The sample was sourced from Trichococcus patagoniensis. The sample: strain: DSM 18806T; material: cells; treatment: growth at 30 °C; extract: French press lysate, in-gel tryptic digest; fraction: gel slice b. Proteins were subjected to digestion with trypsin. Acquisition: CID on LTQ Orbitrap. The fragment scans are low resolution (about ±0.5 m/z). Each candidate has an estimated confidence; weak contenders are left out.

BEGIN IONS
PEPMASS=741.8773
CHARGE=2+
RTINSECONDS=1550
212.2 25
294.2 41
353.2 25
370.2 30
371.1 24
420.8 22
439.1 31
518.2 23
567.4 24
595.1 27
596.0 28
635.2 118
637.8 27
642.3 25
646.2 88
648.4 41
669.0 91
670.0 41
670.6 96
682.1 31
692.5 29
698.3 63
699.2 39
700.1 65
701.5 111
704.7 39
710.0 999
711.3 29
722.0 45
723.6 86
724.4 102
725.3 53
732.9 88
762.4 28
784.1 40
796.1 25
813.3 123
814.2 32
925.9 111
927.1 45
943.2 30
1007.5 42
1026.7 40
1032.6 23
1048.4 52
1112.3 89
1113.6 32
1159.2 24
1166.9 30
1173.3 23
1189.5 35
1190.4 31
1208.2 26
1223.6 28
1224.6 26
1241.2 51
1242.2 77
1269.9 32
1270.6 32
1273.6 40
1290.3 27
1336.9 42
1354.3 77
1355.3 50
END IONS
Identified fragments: b10++ or y10-H2O++ at 669.0, y5-NH3 at 682.1, prec-H2O++ at 732.9, b6 at 784.1, y6-NH3 at 796.1, y6 at 813.3, y6 isotope at 814.2, y7 at 925.9, y7 isotope at 927.1, y8 at 1112.3, b9 at 1189.5, b9 isotope at 1190.4, y10 at 1354.3, y10 isotope at 1355.3
Best candidate: KLEWINNQYM[Oxidation]K [0.99]
Modified residues: oxidation on M10
Calculated monoisotopic mass: 1481.7337 Da
Share of listed intensity explained: 22%
Taxon: Trichococcus patagoniensis
Observed mass: 1481.740 Da